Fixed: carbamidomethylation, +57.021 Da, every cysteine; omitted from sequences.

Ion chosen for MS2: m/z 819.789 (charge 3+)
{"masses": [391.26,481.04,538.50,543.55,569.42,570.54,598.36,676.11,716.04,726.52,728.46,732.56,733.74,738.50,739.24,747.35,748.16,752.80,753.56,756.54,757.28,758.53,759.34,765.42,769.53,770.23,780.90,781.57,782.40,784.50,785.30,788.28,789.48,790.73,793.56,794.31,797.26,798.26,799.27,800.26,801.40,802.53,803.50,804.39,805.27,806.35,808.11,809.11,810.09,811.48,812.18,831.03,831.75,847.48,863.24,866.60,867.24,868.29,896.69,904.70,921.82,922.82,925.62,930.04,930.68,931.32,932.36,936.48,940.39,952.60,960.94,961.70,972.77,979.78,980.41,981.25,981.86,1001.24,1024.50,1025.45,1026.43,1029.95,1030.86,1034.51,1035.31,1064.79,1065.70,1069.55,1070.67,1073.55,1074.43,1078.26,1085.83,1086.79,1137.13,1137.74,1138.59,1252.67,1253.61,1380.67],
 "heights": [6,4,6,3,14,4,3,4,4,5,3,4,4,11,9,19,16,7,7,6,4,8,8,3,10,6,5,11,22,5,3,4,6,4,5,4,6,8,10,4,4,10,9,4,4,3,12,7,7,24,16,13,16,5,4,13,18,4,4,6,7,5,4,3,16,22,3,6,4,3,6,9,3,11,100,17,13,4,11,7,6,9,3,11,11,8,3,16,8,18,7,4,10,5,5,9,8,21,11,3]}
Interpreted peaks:
980.41	y17 2+
1073.55	y19 2+
930.68	y16 2+
831.03	y14 2+
866.60	y15 2+
781.57	y13 2+
1085.83	b20 2+ or y9
769.53	a8
1029.95	y18 2+
758.53	y20 3+
726.52	b7
1137.13	y20 2+
598.36	b6
Hits: {"ALQSVVQAVPLHELREQAAELR": 0.99}
Molecular formula: C107H181N33O33 | Cleavages seen: 8 of 21 | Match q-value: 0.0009 | Source protein: 26S proteasome non-ATPase regulatory subunit 5 (Psmd5, Q8BJY1) | Species: Mus musculus | Observed mass: 2456.345 Da | Residues whose order the peaks leave open: A1-L2, P10-R22

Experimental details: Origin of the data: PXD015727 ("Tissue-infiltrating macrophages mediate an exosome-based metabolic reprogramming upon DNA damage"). The biological source of the sample is Mus musculus. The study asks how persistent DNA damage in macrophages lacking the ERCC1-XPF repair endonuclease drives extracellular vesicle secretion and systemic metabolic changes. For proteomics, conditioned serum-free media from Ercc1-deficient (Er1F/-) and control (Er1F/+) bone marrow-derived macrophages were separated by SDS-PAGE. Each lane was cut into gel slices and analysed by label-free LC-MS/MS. The sample: run type: fraction series; material: bone marrow-derived macrophage conditioned medium; medium: serum-free medium; time: 24 hours culture; extract: SDS-PAGE gel slices, in-gel trypsin digest. Protein digestion was performed with trypsin. The measurements were made on LTQ Orbitrap. Fragment tolerance: 0.5 m/z.